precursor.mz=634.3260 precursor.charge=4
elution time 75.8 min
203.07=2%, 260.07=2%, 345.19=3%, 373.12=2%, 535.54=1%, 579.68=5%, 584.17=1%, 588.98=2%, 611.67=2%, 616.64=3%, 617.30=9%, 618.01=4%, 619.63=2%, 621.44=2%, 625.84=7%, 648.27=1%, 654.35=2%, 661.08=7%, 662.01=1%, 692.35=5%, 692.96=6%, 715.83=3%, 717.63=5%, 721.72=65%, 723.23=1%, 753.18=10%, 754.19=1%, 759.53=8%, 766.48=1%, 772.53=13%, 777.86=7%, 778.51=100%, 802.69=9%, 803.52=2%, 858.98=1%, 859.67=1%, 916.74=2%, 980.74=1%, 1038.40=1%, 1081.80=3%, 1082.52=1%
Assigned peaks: 260.07 = b3, 345.19 = a4, 373.12 = b4, 617.30 = y12^2, 661.08 = y13^2, 717.63 = y14^2, 721.72 = y21^3, 753.18 = y15^2, 759.53 = y22^3, 772.53 = y23-NH3^3 or y23-H2O^3, 778.51 = y23^3, 802.69 = y16^2, 916.74 = y18^2, 1081.80 = y21^2
Match: AMGLSDQDIVALSGGHTIGAAHKER (high, 99%)
Mods: none; Precursor mass error: +1.6 ppm

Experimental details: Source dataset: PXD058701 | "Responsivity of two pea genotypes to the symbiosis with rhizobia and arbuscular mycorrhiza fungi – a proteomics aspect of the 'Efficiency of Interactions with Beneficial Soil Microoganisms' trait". Sample origin: Lathyrus oleraceus. Conditions of this sample: strain: k-3358 (low responsive); material: root; treatment: non-inoculated control; time: 4 weeks growth; medium: non-sterile soil. Proteolysis was carried out with trypsin. Spectra from LTQ Orbitrap, fragmentation method CID. Fragment tolerance: 0.5 m/z.